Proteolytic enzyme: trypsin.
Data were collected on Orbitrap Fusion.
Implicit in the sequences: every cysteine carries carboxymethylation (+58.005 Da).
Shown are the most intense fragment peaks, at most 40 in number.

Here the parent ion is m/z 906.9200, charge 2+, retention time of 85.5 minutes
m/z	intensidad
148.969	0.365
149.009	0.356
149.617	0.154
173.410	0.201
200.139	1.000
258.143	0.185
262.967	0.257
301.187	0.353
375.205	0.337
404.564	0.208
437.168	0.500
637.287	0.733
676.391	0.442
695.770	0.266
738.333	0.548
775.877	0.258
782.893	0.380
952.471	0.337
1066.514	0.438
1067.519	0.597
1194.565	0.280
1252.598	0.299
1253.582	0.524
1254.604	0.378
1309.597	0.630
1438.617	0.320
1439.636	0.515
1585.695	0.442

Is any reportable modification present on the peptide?
No modifications to list.

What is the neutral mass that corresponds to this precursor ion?
1811.825 Da, obtained as 2 × (m/z − 1.00728).

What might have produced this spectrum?
NLFEDQNTLTSICEK
ID confidence: near certain, 99%

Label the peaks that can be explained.
437.168 -> y3 | 637.287 -> y5 | 738.333 -> y6 | 952.471 -> y8 | 1066.514 -> y9 | 1194.565 -> y10 | 1309.597 -> y11 | 1438.617 -> y12 | 1585.695 -> y13 | 375.205 -> b3 | 258.143 -> y2-H2O | 200.139 -> a2

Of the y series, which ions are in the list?
y3, y5, y6, y8, y9, y10, y11, y12 and y13.